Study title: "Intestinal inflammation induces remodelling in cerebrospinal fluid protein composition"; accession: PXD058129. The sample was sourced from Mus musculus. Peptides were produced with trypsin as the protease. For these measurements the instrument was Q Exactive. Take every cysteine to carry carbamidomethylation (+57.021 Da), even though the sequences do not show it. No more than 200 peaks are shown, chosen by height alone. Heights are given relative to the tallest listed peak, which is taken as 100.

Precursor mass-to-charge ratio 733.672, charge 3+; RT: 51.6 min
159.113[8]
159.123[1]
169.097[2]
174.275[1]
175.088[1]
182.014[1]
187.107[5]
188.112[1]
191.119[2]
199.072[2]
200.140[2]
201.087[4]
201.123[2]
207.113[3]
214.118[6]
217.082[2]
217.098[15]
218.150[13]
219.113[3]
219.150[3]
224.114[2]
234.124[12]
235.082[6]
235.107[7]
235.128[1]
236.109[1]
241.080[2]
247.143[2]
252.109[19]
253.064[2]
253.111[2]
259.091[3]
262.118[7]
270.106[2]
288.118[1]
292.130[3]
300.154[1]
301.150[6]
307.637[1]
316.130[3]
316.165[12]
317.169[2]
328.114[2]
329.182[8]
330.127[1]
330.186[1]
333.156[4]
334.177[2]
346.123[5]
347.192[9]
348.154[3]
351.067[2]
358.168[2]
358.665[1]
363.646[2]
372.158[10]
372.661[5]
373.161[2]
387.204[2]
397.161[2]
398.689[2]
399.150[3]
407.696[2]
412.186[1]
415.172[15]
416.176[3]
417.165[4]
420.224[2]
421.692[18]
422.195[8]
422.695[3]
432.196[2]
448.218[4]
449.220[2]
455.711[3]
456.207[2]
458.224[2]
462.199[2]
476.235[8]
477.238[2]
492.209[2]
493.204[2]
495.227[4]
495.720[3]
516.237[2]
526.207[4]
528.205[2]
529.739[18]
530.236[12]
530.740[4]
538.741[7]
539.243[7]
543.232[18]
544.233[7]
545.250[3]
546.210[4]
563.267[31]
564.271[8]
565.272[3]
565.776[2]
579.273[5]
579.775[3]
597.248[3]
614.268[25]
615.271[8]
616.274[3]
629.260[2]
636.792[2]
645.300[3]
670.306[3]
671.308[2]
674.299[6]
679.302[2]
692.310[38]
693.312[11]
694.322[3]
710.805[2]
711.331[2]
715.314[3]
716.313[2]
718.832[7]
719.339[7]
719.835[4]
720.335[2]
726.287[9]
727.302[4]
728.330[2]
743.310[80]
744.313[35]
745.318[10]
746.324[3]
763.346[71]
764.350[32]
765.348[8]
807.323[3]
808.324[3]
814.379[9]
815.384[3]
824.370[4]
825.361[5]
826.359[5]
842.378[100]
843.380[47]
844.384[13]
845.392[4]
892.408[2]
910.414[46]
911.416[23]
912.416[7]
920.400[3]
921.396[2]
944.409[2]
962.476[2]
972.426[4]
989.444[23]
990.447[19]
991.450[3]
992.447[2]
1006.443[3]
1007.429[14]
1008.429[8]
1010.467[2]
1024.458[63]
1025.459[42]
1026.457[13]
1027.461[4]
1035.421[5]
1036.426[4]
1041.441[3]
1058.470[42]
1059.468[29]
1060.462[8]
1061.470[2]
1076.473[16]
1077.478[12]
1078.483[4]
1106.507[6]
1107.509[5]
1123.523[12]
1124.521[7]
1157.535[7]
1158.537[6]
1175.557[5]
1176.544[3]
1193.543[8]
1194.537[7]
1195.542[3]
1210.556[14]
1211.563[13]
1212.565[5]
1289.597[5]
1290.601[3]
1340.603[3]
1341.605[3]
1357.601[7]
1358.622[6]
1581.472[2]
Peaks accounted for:
ion	m/z
y2	218.150
y3	347.192
y4	476.235
y5	563.267
y6	692.310
y7	763.346
y8	910.414
y8^2	455.711
y9	1024.458
y10	1123.523
y11	1210.556
b2	252.109
b3	415.172
b4	543.232
b5	614.268
b5^2	307.637
b6	743.310
b6^2	372.158
b7	842.378
b7^2	421.692
b8	989.444
b8^2	495.227
b9	1076.473
b9^2	538.741
b10	1175.557
b11	1289.597
b11^2	645.300
b12^2	718.832
y2-H2O	200.140
y2-NH3	201.123
y3-H2O	329.182
y4-H2O	458.224
y5-H2O	545.250
y6-H2O	674.299
y8-H2O	892.408
y9-H2O	1006.443
y9-NH3	1007.429
y10-NH3	1106.507
y12-NH3	1340.603
y12-H2O^2	670.306
b2-NH3	235.082
b3-H2O	397.161
b4-NH3	526.207
b6-NH3	726.287
b6-NH3^2	363.646
b7-H2O	824.370
b8-NH3	972.426
b9-H2O	1058.470
b9-H2O^2	529.739
b10-H2O	1157.535
b10-H2O^2	579.273
a2	224.114
a6	715.314
a7	814.379
internal SV-CO	159.113
internal SV-H2O	169.097
internal SV	187.107
internal FA-CO	191.119
internal ES-H2O	199.072
internal AE	201.087
internal FS-CO	207.113
internal VN	214.118
internal ES	217.082
internal FS-H2O	217.098
internal FA	219.113
internal VF-CO	219.150
internal NF-CO	234.124
internal FS	235.107
internal EE-H2O	241.080
internal VF	247.143
internal EE	259.091
internal NF	262.118
internal AES-H2O	270.106
internal AES	288.118
internal YQ	292.130
internal AEV	300.154
internal SVN	301.150
internal VFS-H2O	316.165
internal ESE-H2O	328.114
internal EEA	330.127
internal NFA	333.156
internal VFS	334.177
internal ESE	346.123
internal FAE	348.154
internal FSVN	448.218
internal NFAE	462.199
internal YQAE	492.209
internal SV+i	188.112
internal NF-CO+i	235.128
internal FS+i	236.109
b2+i	253.111
internal VFS-H2O+i	317.169
y3-H2O+i	330.186
b6^2+i	372.661
b6^2+2i	373.161
b3+i	416.176
b7^2+i	422.195
b7^2+2i	422.695
internal FSVN+i	449.220
y4+i	477.238
b9-H2O^2+i	530.236
b9-H2O^2+2i	530.740
b9^2+i	539.243
b4+i	544.233
y5+i	564.271
y5+2i	565.272
b10-H2O^2+i	579.775
b5+i	615.271
b5+2i	616.274
y6+i	693.312
a6+i	716.313
b12^2+i	719.339
b12^2+2i	719.835
b12^2+3i	720.335
b6+i	744.313
b6+2i	745.318
b6+3i	746.324
y7+i	764.350
y7+2i	765.348
a7+i	815.384
b7+i	843.380
b7+2i	844.384
b7+3i	845.392
y8+i	911.416
y8+2i	912.416
b8+i	990.447
b8+2i	991.450
b8+3i	992.447
y9-NH3+i	1008.429
y9+i	1025.459
y9+2i	1026.457
y9+3i	1027.461
b9-H2O+i	1059.468
b9+i	1077.478
b9+2i	1078.483
y10-NH3+i	1107.509
y10+i	1124.521
b10-H2O+i	1158.537
y11+i	1211.563
y11+2i	1212.565
b11+i	1290.601
y12-NH3+i	1341.605
Best hit: NHYQAEVFSVNFAESEEAK (prob. 99%)
PTMs: none | Monoisotopic mass: 2197.9916 Da | Matched intensity: 90% | Backbone bonds with an ion: 16 of 18 | Neutral mass: 2197.994 Da | Order not shown by the fragments: N1-H2, A18-K19